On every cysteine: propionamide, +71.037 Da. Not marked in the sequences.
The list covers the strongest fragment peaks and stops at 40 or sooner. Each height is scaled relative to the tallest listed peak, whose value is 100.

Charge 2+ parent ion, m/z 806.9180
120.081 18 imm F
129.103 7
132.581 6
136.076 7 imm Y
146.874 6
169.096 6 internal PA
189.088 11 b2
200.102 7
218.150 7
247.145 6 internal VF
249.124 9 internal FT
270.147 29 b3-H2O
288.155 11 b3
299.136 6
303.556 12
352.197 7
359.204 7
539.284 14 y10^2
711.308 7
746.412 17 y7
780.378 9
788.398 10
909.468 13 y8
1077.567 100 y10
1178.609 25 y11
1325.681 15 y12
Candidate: TSVFTPAYGSITNVR
Confidence in the match: probable, 90%
Molecular formula: C72H113N19O23
Theoretical neutral mass: 1611.8257 Da
Matched intensity: 75%
Bond coverage: 6 of 14
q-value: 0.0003
Source protein: Ras association domain family member 2 (RASSF2, E1BCV3)
Residues: 180-194
Taxon: Bos taurus

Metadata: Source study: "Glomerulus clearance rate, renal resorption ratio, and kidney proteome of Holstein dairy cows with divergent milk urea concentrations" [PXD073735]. Species: Bos taurus. The enzyme used for digestion was trypsin. Data acquired on Q Exactive HF.